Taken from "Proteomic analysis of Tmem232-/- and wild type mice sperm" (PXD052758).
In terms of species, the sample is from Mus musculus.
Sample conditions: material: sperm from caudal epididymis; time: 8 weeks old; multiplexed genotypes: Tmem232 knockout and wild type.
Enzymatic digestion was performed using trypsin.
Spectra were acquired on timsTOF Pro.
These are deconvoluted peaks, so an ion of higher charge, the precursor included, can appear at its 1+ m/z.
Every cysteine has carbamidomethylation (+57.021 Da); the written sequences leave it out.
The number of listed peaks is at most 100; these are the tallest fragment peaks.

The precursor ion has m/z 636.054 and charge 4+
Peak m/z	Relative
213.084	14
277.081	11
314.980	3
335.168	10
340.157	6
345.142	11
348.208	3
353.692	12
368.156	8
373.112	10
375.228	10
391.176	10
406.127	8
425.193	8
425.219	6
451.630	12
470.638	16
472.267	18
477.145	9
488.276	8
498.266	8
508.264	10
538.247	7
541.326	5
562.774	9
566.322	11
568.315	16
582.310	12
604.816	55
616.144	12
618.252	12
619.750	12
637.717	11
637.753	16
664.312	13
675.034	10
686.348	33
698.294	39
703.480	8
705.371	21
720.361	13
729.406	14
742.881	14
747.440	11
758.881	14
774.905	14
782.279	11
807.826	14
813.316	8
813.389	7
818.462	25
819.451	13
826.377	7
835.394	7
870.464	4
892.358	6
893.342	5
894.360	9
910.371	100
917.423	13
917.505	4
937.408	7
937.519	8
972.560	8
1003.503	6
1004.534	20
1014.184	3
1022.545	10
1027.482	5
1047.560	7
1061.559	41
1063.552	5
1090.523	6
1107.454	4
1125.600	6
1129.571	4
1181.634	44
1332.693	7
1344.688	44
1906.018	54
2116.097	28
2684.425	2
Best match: SLRPNHLWGFYLFPDCYNNK
P(correct): 0.99
PTMs: only the fixed ones; Share of listed intensity explained: 35%; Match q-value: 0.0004; From protein: Hyaluronidase-5 (Hyal5, Q812F3)
Labelled peaks: 368.156 [int GFY] | 391.176 [int WGF] | 568.315 [b5] | 604.816 [b10++] | 686.348 [b11++] | 698.294 [y5] | 705.371 [b6] | 742.881 [b12++] | 813.316 [y6] | 818.462 [b7] | 892.358 [y7-H2O] | 893.342 [y7-NH3] | 910.371 [y7] | 1004.534 [b8] | 1061.559 [b9]